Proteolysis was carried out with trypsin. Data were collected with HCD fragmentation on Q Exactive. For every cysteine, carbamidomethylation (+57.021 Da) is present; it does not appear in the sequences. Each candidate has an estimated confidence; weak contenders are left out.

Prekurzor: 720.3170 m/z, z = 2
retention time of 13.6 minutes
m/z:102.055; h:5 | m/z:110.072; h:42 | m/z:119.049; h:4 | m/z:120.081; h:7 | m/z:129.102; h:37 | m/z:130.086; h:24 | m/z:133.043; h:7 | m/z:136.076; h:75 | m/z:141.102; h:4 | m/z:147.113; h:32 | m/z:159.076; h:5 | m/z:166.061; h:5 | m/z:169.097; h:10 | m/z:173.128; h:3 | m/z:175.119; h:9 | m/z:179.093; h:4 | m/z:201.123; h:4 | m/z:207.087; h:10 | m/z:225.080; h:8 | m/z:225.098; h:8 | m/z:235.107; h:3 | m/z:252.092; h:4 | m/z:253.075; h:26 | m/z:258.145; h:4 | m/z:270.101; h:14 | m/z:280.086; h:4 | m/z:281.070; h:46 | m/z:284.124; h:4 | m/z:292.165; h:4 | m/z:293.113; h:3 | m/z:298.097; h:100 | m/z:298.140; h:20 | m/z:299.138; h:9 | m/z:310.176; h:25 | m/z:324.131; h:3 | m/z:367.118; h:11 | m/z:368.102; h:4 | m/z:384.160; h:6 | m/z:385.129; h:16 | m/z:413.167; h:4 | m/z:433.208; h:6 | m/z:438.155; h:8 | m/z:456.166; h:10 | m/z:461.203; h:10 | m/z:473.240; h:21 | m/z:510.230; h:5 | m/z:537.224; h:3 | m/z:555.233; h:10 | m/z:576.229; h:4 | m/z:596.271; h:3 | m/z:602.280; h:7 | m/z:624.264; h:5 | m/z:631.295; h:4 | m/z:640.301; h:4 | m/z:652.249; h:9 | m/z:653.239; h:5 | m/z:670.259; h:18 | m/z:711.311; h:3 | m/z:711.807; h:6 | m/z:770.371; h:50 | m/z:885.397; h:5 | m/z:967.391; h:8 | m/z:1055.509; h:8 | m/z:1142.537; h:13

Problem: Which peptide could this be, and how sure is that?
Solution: {"CHSAVDPAEYYK": "99%"}

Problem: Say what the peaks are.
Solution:
E immonium: 102.06
H immonium: 110.07
y1-18: 129.10
y1-17: 130.09
a1: 133.04
Y immonium: 136.08
int PA-28: 141.10
y1: 147.11
int SA: 159.08
int PA: 169.10
int HS-18: 207.09
int HS: 225.10
int SAV: 258.15
a2: 270.10
b2-18: 280.09
int DPA: 284.12
y2-18: 292.17
int EY: 293.11
b2: 298.10
int PAE: 298.14
y2: 310.18
b3-18: 367.12
b7^2: 384.16
b3: 385.13
int DPAE: 413.17
b4-18: 438.16
b4: 456.17
int PAEY: 461.20
y3: 473.24
b5-18: 537.22
b5: 555.23
y4: 602.28
int PAEYY: 624.26
y11-18^2: 631.30
y11^2: 640.30
b6-18: 652.25
b6: 670.26
p-18^2: 711.31
p-17^2: 711.81
y6: 770.37
y7: 885.40
b9: 967.39
y9: 1055.51
y10: 1142.54

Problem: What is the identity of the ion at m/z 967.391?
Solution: The peak at m/z 967.391 belongs to b9, i.e. the first 9 residues (CHSAVDPAE), charge 1+.

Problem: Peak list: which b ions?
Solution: b2, b3, b4, b5, b6, b7 and b9.